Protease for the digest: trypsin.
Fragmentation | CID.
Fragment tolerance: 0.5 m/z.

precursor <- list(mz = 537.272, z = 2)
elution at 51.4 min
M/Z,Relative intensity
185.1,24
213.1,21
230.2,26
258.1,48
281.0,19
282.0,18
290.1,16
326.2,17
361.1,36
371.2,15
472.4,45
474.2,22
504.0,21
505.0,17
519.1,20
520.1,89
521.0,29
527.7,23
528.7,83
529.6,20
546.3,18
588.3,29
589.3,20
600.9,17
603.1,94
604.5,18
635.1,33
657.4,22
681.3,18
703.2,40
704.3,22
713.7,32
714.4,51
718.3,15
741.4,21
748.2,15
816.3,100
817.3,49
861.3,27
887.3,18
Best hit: WALDNLADR
Chance of being right: 0.99
Could also be: none
Elemental formula: C47H72N14O15 | Monoisotopic mass: 1072.5302 Da | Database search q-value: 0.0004 | Order not fixed by the main ion series: D8-R9
Peaks accounted for: y7 = 816.3 | y7 iso1 = 817.3 | b2 = 258.1 | y6 = 703.2 | y3 = 361.1 | y5 = 588.3 | a2 = 230.2 | y6 iso1 = 704.3 | y4 = 474.2 | y8 = 887.3 | y2 = 290.1 | b3 = 371.2